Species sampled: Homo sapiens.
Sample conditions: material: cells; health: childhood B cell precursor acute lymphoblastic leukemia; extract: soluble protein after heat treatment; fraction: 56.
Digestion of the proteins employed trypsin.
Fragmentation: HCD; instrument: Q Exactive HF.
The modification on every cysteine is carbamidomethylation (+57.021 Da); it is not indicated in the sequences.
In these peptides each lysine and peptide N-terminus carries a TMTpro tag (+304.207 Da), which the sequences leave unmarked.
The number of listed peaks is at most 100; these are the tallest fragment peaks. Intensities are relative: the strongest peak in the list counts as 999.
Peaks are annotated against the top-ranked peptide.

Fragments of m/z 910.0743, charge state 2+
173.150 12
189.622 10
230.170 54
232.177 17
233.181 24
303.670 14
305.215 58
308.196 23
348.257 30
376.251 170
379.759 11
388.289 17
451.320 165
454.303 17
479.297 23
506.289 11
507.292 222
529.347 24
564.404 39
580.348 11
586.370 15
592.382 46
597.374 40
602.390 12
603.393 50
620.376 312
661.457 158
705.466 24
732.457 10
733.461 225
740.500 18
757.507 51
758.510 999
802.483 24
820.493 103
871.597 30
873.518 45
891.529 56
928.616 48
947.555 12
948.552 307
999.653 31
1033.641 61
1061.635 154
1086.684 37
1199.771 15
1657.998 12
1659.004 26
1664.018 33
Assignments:
y4	758.51
b3	620.38
b7	948.55
b4	733.46
b2	507.29
b1	376.25
y1	451.32
y3	661.46
b8	1061.64
b5	820.49
a8	1033.64
tag ion	305.22
b6	891.53
y6	928.62
a3	592.38
b6-H2O	873.52
y2	564.40
y8	1086.68
y7	999.65
y5	871.60
a1	348.26
b5-H2O	802.48
a4	705.47
a2	479.30
internal-LPP	308.20
y4-H2O	740.50
y9	1199.77
What it could be: {"AMLISAGLPPLK": "secure, 99%"}
Elemental formula: C72[13C]14H149N15[15N]4O20S | Protein's organism: Homo sapiens | Observed mass: 1818.134 Da | Residues the ladder does not order: none